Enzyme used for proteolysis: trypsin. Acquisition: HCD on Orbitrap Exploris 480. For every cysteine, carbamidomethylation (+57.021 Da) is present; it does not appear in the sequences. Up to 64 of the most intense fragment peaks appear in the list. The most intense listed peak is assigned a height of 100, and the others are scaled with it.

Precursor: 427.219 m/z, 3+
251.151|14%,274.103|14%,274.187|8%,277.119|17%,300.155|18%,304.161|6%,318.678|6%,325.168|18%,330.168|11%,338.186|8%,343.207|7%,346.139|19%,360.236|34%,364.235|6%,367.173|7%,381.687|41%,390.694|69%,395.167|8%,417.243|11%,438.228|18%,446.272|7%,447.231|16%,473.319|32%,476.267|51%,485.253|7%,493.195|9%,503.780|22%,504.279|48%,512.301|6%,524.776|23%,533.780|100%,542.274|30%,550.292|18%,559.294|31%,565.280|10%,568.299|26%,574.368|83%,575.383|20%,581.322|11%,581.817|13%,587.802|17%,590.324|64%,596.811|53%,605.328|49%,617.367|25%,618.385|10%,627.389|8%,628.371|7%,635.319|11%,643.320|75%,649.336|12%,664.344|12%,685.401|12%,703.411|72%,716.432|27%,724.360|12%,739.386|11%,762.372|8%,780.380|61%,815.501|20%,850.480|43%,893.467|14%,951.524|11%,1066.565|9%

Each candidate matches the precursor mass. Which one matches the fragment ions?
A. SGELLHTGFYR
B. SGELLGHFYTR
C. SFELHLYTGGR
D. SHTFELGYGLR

A
Per candidate, the matched b and y ions number 12 for A, 8 for B, 1 for C and 1 for D.

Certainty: 99%
Matched peaks:
338.186 y2 +YR
485.253 y3 +F
542.274 y4 +G
643.320 y5 +T
780.380 y6 +H
390.694 y6++
893.467 y7 +L
447.231 y7++
503.780 y8++ +L
568.299 y9++ +E
596.811 y10++ +G
274.103 b3 +SGE
762.372 y6-H2O
381.687 y6-H2O++
438.228 y7-H2O++
559.294 y9-H2O++
587.802 y10-H2O++
300.155 int GEL
364.235 int LLH
Probably co-isolated: AGEAHVVLSLER (3+, m/z 427.57): y2 304.161, y3 417.243, y4 504.279, y5 617.367, b7 664.344, y6 716.432, y7 815.501